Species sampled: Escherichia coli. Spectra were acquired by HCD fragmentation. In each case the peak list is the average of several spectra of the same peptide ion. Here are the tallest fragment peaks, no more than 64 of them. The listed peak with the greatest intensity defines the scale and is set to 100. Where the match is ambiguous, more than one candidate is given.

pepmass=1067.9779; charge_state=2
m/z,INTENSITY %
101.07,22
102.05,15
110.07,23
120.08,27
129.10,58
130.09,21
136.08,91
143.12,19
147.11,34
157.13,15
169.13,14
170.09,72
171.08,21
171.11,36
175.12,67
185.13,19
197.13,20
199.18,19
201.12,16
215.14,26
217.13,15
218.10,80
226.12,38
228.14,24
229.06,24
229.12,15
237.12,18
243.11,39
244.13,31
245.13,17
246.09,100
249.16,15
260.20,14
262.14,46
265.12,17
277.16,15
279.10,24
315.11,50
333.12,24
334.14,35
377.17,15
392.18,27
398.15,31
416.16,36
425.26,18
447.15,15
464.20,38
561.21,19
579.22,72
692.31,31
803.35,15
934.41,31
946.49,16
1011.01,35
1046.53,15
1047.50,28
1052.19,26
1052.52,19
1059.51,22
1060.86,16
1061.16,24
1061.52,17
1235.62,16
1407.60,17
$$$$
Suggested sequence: NMSTYVDYIIN(+0.98)QIDSDN(+0.98)K 90%
Modifications: deamidation on N11 and deamidation on N17; Formula: C91H139N21O36S; Monoisotopic mass: 2133.9412 Da; Explained intensity: 44%; Protein: Outer membrane porin F (ompF, P02931); Organism: Escherichia coli; Residues whose order the peaks leave open: N1-M2, T4-Q12
Peak labels: 147.11 -> y1 | 262.14 -> y2 | 377.17 -> y3 | 464.20 -> y4 | 579.22 -> y5 | 692.31 -> y6 | 246.09 -> b2 | 333.12 -> b3 | 129.10 -> y1-H2O | 130.09 -> y1-NH3 | 244.13 -> y2-H2O | 561.21 -> y5-H2O | 229.06 -> b2-NH3 | 315.11 -> b3-H2O | 416.16 -> b4-H2O | 218.10 -> a2 | 392.18 -> DYI internal | 101.07 -> imm(Q) | 136.08 -> imm(Y)